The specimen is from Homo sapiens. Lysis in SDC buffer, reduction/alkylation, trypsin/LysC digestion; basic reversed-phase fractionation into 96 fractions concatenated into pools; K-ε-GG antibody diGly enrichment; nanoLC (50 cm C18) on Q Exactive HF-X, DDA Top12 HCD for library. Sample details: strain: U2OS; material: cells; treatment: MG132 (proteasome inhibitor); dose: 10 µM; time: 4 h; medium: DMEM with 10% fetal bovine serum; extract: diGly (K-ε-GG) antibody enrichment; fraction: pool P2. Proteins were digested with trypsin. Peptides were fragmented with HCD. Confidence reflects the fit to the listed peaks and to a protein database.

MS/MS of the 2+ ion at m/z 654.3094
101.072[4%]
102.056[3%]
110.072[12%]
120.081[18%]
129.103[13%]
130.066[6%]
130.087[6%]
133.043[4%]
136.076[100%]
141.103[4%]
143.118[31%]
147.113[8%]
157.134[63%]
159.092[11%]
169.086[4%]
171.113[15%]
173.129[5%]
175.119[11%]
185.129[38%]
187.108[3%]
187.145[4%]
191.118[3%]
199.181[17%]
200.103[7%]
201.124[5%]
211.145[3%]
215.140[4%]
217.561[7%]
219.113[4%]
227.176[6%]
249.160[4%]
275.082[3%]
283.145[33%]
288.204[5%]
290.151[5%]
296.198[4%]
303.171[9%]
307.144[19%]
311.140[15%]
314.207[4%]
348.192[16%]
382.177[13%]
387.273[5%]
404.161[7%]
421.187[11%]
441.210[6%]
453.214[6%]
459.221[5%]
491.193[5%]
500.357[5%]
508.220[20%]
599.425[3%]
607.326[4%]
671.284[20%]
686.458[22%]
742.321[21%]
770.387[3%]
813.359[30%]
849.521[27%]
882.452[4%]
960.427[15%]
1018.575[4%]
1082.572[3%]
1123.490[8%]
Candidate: AIYFAAYSNC[+57.0215]K
Reliability: 99%
Modifications: carbamidomethylation on C10 | Elemental formula: C60H86N14O17S | Calculated monoisotopic mass: 1306.6016 Da | Error: +2.0 ppm | From protein: Solute carrier family 25 member 36 (SLC25A36, Q96CQ1) | Organism: Homo sapiens | Order not shown by the fragments: A1-I2
Peaks accounted for:
120.081,imm(F)
129.103,y1-18
130.087,y1-17
133.043,imm(C(cam))
136.076,imm(Y)
147.113,y1
157.134,a2
185.129,b2
191.118,internal-FA-28
219.113,internal-FA
275.082,internal-NC[+57.0215]
283.145,internal-YF-28
290.151,internal-FAA
307.144,y2
311.140,internal-YF
348.192,b3
382.177,internal-YFA
404.161,y3-17
421.187,y3
453.214,internal-YFAA
491.193,y4-17
508.220,y4
671.284,y5
742.321,y6
813.359,y7
960.427,y8
1123.490,y9